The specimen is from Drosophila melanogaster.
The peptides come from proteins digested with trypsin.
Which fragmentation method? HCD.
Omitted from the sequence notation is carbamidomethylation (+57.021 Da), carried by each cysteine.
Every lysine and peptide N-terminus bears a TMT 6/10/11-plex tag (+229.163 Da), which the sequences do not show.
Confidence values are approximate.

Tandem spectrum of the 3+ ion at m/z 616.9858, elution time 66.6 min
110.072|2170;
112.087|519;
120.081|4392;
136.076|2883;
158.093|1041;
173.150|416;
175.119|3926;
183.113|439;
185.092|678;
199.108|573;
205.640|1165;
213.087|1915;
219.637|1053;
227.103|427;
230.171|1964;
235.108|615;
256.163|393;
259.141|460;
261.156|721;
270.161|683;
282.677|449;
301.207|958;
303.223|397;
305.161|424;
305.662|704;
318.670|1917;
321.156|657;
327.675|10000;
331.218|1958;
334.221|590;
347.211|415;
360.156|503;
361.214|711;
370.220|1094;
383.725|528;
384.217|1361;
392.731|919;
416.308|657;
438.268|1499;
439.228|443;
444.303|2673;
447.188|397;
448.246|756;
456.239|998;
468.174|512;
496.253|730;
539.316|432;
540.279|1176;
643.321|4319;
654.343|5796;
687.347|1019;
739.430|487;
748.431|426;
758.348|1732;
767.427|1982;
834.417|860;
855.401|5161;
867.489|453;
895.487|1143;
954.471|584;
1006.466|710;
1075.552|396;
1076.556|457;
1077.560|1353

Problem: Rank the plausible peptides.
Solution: AHTDLQVPDFSAYR
Match probability: 0.99

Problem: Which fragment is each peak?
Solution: 175.12 (y1) | 496.25 (y4) | 643.32 (y5) | 758.35 (y6) | 855.40 (y7) | 954.47 (y8) | 301.21 (b1) | 438.27 (b2) | 219.64 (b2++) | 539.32 (b3) | 270.16 (b3++) | 654.34 (b4) | 327.68 (b4++) | 767.43 (b5) | 384.22 (b5++) | 895.49 (b6) | 448.25 (b6++) | 158.09 (y1-NH3) | 321.16 (y2-NH3) | 261.16 (b3-H2O++) | 318.67 (b4-H2O++) | 739.43 (a5) | 867.49 (a6) | 185.09 (internal PD-CO) | 213.09 (internal PD) | 235.11 (internal FS) | 360.16 (internal PDF) | 447.19 (internal PDFS) | 110.07 (Imm-H) | 112.09 (Imm-R-NH3) | 120.08 (Imm-F) | 136.08 (Imm-Y) | 230.17 (whole tag)

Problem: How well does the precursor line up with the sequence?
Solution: Taking 616.9862 as the calculated m/z, the error equals -0.7 ppm.

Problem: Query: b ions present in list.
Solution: b1, b2, b3, b4, b5 and b6.

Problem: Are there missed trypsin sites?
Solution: Zero.